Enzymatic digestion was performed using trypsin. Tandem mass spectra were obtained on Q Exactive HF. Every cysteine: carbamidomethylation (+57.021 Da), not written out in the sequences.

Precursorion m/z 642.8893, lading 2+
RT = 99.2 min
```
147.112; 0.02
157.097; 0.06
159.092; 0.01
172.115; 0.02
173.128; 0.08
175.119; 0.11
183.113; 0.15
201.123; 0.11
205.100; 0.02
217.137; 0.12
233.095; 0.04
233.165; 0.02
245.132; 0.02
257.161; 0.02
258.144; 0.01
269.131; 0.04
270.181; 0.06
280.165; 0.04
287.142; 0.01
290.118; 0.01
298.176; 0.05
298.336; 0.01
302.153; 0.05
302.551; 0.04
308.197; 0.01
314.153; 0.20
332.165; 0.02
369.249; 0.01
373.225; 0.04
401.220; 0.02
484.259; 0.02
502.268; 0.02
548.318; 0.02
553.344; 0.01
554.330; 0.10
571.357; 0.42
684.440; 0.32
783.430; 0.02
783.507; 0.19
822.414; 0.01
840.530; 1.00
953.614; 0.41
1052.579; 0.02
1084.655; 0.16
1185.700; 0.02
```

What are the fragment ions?
175.119 [y1], 571.357 [y5], 684.440 [y6], 783.507 [y7], 840.530 [y8], 953.614 [y9], 1084.655 [y10], 1185.700 [y11], 201.123 [b2], 332.165 [b3], 502.268 [b5], 257.161 [y2-NH3], 553.344 [y5-H2O], 554.330 [y5-NH3], 183.113 [b2-H2O], 314.153 [b3-H2O], 484.259 [b5-H2O], 173.128 [a2], 157.097 [internal GV], 205.100 [internal TM-CO], 217.137 [internal ML-CO], 233.095 [internal TM], 245.132 [internal ML], 270.181 [internal LGV], 280.165 [internal IPS-H2O], 298.176 [internal IPS], 302.153 [internal MLG], 401.220 [internal MLGV]

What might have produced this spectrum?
{"VTMLGVIPSIVR": 0.99}

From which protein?
Acetyl-coenzyme A synthetase (KK1_011436, A0A151TDT7), residues 439 to 450.

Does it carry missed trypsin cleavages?
The peptide contains none.